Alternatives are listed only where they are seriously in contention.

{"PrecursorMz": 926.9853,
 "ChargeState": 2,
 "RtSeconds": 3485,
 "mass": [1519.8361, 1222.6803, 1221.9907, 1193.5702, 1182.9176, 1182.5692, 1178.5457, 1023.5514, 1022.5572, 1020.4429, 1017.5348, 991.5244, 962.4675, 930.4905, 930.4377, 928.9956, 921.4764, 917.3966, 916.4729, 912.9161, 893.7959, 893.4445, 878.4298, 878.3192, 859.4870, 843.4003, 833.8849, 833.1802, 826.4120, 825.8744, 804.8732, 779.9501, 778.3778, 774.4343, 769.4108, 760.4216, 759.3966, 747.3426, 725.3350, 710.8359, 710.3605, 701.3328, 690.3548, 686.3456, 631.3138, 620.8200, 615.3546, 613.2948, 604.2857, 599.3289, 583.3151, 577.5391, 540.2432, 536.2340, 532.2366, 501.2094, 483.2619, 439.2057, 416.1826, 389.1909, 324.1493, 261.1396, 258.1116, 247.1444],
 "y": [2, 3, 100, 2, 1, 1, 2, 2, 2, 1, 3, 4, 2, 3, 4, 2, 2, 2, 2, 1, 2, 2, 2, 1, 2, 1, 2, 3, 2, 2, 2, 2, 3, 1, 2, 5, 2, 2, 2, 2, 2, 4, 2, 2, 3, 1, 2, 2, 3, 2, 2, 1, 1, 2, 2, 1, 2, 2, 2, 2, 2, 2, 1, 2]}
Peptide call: GFEPTVVTYGSVIDGLAK
Certainty: 0.90
Also possible: none found
Modifications: none
Formula: C85H133N19O27
Explained intensity: 10%
Backbone bonds with an ion: 5 of 17
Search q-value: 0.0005
Order not fixed by the main ion series: G1-E3, P4-T5, V7-T8, G10-K18
Labelled peaks:
y9 859.4870
y10 1022.5572
y12 1222.6803
y15 1519.8361
y15 2+ 760.4216
b5 532.2366
b6 631.3138
y6-NH3 599.3289
b6-H2O 613.2948

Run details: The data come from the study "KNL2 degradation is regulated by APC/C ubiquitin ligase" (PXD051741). This one is from Arabidopsis thaliana. Experimental condition: extract: IgG bead affinity purification, in-gel tryptic digest. Protease used: trypsin. MS instrument: maXis.